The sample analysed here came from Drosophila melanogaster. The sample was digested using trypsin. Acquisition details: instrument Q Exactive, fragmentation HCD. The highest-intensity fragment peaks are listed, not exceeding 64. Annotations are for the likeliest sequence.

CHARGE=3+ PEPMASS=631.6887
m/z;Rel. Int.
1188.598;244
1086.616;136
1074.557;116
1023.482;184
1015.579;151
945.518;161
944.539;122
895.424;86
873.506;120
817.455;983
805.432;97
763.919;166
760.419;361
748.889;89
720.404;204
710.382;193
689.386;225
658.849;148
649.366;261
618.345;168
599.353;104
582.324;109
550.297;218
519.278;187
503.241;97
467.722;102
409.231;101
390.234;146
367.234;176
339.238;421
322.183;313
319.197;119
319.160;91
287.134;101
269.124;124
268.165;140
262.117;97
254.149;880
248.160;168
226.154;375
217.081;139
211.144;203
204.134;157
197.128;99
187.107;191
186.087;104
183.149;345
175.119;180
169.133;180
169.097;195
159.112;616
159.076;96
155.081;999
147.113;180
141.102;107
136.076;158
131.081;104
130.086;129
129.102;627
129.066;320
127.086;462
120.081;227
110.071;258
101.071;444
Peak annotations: 101.071: imm Q, 120.081: imm F, 127.086: a2, 141.102: internal PA-CO, 155.081: b2, 169.097: internal PA, 169.133: internal PV-CO, 175.119: y1, 183.149: internal LP-CO, 197.128: internal PV, 211.144: internal LP, 226.154: a3, 254.149: b3, 268.165: internal PAV, 322.183: y2, 339.238: a4, 367.234: b4, 409.231: y7++, 550.297: y4, 582.324: internal PIKNE, 649.366: y5, 658.849: y11++, 710.382: internal PIKNEQ, 720.404: y6, 763.919: y13++, 817.455: y7, 945.518: y8, 1074.557: y9, 1188.598: y10
Possible identities: {"GPVLPIKNEQPAVVEFR": 0.99}
Mods: none; Formula: C87H141N23O24; Monoisotopic mass: 1892.0520 Da; Mass error: -4.1 ppm; Explained intensity: 58%; Cleavages seen: 13 of 16; Protein match: Large ribosomal subunit protein eL13 (RpL13, P41126); Residues: 151-167; Taxon: Drosophila melanogaster; Neutral mass: 1892.044 Da